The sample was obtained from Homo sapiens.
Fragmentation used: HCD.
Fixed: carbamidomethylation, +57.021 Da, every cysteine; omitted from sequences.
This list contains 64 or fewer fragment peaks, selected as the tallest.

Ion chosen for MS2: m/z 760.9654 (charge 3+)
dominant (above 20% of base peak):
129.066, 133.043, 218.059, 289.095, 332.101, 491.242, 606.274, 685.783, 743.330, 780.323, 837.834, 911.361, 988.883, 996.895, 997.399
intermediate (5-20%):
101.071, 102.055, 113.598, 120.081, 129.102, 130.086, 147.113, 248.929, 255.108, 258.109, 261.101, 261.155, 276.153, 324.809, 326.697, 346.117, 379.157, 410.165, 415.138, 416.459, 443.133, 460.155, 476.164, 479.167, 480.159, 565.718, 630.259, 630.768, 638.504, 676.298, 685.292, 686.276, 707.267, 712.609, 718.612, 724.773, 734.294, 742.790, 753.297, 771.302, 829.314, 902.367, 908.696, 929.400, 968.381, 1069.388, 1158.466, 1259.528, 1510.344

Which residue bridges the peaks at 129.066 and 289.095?
Gap: 160.029 | Match: cysteine (C) with carbamidomethylation | Residue mass: 160.031

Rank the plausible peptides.
  GACGNFDGDQTNDWHDSQEK (almost certain, 99%)

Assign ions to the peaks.
| m/z | ion |
|---|---|
| 147.113 | y1 |
| 276.153 | y2 |
| 491.242 | y4 |
| 606.274 | y5 |
| 743.330 | y6 |
| 929.400 | y7 |
| 1158.466 | y9 |
| 1259.528 | y10 |
| 630.259 | y10++ |
| 780.323 | y13++ |
| 837.834 | y14++ |
| 911.361 | y15++ |
| 968.381 | y16++ |
| 996.895 | y17++ |
| 129.066 | b2 |
| 289.095 | b3 |
| 346.117 | b4 |
| 460.155 | b5 |
| 129.102 | y1-H2O |
| 130.086 | y1-NH3 |
| 685.292 | y11-H2O++ |
| 685.783 | y11-NH3++ |
| 742.790 | y12-H2O++ |
| 771.302 | y13-H2O++ |
| 902.367 | y15-H2O++ |
| 443.133 | b5-NH3 |
| 829.314 | b15-H2O++ |
| 101.071 | a2 |
| 261.101 | a3 |
| 218.059 | internal CG |
| 258.109 | internal QE |
| 332.101 | internal CGN |
| 479.167 | internal CGNF |
| 102.055 | imm E |
| 120.081 | imm F |
| 133.043 | imm C(cam) |
| 997.399 | y17++ 13C |